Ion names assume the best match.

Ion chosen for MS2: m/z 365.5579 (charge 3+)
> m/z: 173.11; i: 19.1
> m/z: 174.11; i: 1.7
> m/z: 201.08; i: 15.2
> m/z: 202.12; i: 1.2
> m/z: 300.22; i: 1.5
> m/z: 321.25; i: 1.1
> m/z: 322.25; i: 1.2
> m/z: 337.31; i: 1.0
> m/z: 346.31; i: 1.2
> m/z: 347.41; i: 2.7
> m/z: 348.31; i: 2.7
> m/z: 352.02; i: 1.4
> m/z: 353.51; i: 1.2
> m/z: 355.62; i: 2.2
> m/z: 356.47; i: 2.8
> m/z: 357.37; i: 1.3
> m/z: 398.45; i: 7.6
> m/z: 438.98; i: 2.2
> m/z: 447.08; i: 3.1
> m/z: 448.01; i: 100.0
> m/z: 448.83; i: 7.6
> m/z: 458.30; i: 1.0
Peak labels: 448.01 (y8 2+), 173.11 (a2), 201.08 (b2), 398.45 (y7 2+)
Potential peptides:
  SIVTLIHGVR (90%)
Modifications: none | Precursor mass error: -8.1 ppm | Explained intensity: 79% | Bond coverage: 2 of 9 | Observed mass: 1093.652 Da | Stretches of unproven order: S1-I2, T4-R10

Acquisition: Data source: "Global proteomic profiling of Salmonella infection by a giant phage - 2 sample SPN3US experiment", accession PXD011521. Cleavage enzyme: trypsin. The measurements were made on LTQ Orbitrap Velos. Fragment m/z values are accurate only to about 0.5.